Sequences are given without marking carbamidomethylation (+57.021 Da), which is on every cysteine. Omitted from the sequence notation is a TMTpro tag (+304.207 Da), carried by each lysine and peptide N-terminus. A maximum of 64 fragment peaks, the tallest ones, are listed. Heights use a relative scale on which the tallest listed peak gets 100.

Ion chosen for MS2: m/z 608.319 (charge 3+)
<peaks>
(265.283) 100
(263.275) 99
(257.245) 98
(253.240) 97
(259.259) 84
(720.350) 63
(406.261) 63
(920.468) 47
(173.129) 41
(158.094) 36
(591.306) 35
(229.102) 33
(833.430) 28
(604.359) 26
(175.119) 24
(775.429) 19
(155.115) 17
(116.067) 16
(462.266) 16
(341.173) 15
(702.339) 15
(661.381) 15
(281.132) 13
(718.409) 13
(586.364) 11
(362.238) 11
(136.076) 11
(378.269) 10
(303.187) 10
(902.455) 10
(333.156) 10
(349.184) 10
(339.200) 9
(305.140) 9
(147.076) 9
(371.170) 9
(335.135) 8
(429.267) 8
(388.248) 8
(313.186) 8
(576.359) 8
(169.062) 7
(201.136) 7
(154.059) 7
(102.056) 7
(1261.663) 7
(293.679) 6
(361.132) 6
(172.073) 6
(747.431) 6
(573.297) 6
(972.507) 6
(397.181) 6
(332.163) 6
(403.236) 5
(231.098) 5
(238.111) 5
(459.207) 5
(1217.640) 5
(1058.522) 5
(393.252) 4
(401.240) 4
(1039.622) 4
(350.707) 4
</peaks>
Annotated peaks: 102.056 imm. E; 158.094 y1-17; 172.073 int(GGG); 175.119 y1; 332.163 y3-17; 349.184 y3; 378.269 a1; 406.261 b1; 459.207 int(SLEE); 462.266 y4; 573.297 y5-18; 576.359 a3; 591.306 y5; 604.359 b3; 661.381 b4; 702.339 y6-18; 718.409 b5; 720.350 y6; 747.431 a6; 775.429 b6; 833.430 y7; 902.455 y8-18; 920.468 y8; 972.507 b8-18
Peptide matches:
  TPTGGGQSLEELSSR (near certain, 99%)
PTMs: only the fixed ones; Monoisotopic mass: 1821.9393 Da; Backbone bonds with an ion: 12 of 14; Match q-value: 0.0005; Observed mass: 1821.935 Da; Order not shown by the fragments: P2-T3

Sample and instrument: The origin of the sample is Cricetulus griseus. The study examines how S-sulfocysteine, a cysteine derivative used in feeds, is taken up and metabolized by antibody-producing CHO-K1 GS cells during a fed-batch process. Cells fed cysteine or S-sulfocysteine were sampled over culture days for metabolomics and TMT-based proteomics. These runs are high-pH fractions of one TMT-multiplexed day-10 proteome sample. Sample details: run type: fraction series; strain: CHO-K1 GS; material: cells; extract: tryptic peptides, high pH reversed-phase fraction; fraction: fraction 2. Proteolysis: trypsin. MS used: timsTOF Pro.